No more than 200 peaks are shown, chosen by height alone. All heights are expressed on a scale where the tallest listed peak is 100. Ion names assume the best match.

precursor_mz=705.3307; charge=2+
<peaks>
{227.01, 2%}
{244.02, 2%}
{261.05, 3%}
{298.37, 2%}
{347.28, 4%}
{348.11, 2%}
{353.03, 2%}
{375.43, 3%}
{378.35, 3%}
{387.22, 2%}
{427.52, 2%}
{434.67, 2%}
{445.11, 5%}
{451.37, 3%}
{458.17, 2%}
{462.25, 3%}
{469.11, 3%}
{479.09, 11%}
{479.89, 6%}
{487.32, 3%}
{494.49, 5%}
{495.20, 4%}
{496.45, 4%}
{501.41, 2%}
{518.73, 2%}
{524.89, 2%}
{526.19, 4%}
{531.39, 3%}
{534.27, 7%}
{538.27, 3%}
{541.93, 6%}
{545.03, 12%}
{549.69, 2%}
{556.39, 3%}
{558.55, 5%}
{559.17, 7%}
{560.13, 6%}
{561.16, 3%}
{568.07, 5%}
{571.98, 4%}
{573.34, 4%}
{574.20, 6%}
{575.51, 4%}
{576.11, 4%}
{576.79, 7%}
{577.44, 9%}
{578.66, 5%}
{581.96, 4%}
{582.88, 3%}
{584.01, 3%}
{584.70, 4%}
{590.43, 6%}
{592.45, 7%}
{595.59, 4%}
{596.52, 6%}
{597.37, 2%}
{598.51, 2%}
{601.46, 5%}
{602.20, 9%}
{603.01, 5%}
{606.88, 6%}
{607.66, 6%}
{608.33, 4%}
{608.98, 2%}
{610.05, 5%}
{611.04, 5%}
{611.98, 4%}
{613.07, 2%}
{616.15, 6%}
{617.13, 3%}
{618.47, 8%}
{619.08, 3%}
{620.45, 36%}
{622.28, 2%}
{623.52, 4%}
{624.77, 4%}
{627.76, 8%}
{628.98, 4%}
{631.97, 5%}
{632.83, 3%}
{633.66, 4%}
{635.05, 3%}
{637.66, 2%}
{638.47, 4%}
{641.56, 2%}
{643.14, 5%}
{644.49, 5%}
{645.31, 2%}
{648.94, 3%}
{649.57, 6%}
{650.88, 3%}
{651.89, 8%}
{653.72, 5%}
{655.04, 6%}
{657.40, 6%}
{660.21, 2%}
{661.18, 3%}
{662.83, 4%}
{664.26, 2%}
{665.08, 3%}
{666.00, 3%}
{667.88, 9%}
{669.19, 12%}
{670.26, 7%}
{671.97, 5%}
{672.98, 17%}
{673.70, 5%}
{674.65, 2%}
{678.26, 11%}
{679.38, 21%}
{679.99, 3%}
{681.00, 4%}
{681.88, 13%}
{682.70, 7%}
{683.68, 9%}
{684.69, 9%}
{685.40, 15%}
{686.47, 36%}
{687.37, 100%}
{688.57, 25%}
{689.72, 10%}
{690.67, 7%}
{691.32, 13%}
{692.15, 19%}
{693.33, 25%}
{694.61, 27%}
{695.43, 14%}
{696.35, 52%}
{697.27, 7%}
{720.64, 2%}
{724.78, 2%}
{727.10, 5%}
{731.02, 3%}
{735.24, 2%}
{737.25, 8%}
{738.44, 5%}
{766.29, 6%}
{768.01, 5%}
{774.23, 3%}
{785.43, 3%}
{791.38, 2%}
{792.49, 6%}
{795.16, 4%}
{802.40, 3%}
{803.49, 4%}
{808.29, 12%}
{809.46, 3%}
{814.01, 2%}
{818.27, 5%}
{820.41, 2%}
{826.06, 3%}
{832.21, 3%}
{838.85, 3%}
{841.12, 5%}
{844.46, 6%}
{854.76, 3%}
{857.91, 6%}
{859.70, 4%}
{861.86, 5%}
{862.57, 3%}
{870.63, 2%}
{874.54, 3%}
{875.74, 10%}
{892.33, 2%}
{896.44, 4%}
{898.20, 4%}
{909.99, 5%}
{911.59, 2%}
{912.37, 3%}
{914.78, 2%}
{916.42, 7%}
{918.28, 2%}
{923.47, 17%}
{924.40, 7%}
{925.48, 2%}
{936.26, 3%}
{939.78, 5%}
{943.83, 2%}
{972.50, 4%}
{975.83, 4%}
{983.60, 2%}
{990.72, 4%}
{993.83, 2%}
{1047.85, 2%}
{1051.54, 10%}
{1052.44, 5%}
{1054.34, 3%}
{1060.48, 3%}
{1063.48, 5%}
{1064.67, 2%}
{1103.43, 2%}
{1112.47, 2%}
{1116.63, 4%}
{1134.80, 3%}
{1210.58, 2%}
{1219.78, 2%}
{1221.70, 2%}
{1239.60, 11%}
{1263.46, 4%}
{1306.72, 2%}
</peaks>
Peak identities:
347.28 → y3
608.33 → y5
737.25 → y6
808.29 → y7
923.47 → y8
1051.54 → y9
1239.60 → y11
620.45 → y11++
487.32 → b5
602.20 → b6
802.40 → b8
916.42 → b9
1063.48 → b10
1263.46 → b12
696.35 → precursor-H2O++
809.46 → y7 M+1
924.40 → y8 M+1
1052.44 → y9 M+1
1064.67 → b10 M+1
Leading candidate: AVSTQDAENFAEK
Certainty: very strong
Mods: none; Mass error: -0.1 ppm; Backbone bonds with an ion: 9 of 12; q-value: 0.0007; Source protein: Uncharacterized protein (KP509_27G012200, A0A8T2RDX2); Location: 140-152; Organism: Ceratopteris richardii; Neutral mass: 1408.647 Da; Order not fixed by the main ion series: A1-V2, S3-T4, A11-E12

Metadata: Biological source: Ceratopteris richardii. Recorded for this sample: run type: fraction series; material: frond extract; extract: native extract, size exclusion chromatography. The digesting enzyme was trypsin. MS used: Orbitrap Fusion. MS2 resolution: low (0.5 m/z tolerance).